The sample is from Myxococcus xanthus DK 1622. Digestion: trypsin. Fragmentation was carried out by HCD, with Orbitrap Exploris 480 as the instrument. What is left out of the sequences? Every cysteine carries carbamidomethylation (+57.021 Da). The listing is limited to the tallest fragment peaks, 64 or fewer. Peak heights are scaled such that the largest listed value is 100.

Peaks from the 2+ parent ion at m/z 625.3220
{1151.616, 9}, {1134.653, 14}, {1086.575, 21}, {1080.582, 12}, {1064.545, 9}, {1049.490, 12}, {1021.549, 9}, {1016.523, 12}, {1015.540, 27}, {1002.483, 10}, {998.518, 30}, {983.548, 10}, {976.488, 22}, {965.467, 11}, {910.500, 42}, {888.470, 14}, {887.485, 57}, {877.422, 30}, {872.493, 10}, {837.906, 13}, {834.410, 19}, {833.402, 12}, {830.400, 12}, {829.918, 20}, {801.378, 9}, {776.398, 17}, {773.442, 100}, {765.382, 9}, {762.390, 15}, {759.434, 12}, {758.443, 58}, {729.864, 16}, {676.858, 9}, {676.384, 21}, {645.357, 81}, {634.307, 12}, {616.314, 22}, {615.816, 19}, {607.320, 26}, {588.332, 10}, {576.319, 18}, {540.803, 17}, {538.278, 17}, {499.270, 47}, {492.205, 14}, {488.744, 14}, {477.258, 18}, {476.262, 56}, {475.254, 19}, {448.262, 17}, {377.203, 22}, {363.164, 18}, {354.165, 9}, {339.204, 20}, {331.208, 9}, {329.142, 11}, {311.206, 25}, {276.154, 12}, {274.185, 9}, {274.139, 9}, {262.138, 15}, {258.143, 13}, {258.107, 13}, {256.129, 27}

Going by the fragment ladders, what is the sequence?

Precursor record: m/z 625.3220 | charge 2+ | neutral mass 1248.629 Da.

y series, C-terminal residue first, counted from water plus a proton (19.018):
y2 262.138: +243.120 = a gap that may be D + K, or G + W, or R + S (this step gives no order)
y4 475.254: +213.116 = a gap that may be G + R, or N + V (this step gives no order)
y5 588.332: +113.078 = L/I
y6 645.357: +57.025 = G
y7 758.443: +113.086 = L/I
y8 887.485: +129.042 = E
y9 1015.540: +128.055 = Q
y10 1086.575: +71.035 = A
The last y ion falls 163.06 short of MH+, which corresponds to Y

b ladder as read from the N-terminus, with a proton (1.007) as the base:
b? 363.164: +362.157 = unidentified residues
b? 492.205: +129.041 = E

From these steps alone: YAQELGL(213.116 Da)(243.120 Da). Read L as L or I.

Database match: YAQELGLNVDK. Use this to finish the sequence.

213.116 Da is NV, whose residues add up to 213.111.
243.120 Da is DK, whose residues add up to 243.122.
The peptide's calculated mass is 1248.635 Da.

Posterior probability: 0.99
Peak annotations: 262.138 = y2, 329.142 = int(AQE), 363.164 = b3, 475.254 = y4, 492.205 = b4, 499.270 = y9-H2O++, 588.332 = y5, 616.314 = prec-H2O++, 645.357 = y6, 758.443 = y7, 887.485 = y8, 998.518 = y9-NH3, 1015.540 = y9, 1086.575 = y10